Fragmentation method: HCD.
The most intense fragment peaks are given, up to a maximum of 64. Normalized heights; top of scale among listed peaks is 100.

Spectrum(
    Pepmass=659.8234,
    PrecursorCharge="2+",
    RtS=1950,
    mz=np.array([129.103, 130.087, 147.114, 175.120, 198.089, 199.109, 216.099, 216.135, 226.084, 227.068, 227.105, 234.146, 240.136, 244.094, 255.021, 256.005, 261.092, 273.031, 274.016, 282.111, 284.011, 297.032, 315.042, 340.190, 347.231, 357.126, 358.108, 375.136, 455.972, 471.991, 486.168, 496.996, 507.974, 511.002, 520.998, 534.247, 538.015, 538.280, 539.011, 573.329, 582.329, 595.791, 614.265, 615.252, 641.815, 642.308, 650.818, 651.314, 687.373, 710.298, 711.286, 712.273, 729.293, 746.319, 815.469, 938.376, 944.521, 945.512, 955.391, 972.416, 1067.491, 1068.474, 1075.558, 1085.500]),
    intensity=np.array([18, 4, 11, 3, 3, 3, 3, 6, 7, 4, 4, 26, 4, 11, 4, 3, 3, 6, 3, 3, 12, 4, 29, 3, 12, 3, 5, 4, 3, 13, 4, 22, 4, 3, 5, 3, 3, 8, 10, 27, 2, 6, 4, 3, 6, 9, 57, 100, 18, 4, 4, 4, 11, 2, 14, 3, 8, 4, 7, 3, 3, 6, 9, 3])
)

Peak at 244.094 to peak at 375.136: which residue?
The gap is 131.042, which matches methionine (M), residue mass 131.040.

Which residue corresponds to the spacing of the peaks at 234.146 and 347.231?
With a residue mass of 113.084, leucine or isoleucine (L/I) matches the gap of 113.085.

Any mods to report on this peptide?
No, nothing to report.

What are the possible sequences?
QDMEKNPELSK
Assignment confidence: 0.99
Alternative assignments: none

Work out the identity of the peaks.
y1 (147.114), y2 (234.146), y3 (347.231), y5 (573.329), y6 (687.373), y7 (815.469), y9 (1075.558), y9++ (538.280), y10++ (595.791), b2 (244.094), b3 (375.136), b6 (746.319), b8 (972.416), b9 (1085.500), y1-H2O (129.103), y1-NH3 (130.087), y2-H2O (216.135), b2-H2O (226.084), b2-NH3 (227.068), b3-H2O (357.126), b3-NH3 (358.108), b4-H2O (486.168), b5-H2O (614.265), b5-NH3 (615.252), b6-NH3 (729.293), b8-NH3 (955.391), b9-H2O (1067.491), b9-NH3 (1068.474), b9-H2O++ (534.247), a2 (216.099), p-H2O++ (650.818), p-NH3++ (651.314), internal PE-CO (199.109), internal PE (227.105), internal ME (261.092), internal PEL (340.190)

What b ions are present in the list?
b2, b3, b6, b8 and b9.

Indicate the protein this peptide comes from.
Transport and Golgi organization protein 1 homolog (MIA3, Q5JRA6), residues 163 to 173.

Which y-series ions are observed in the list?
y1, y2, y3, y5, y6, y7, y9 and y10.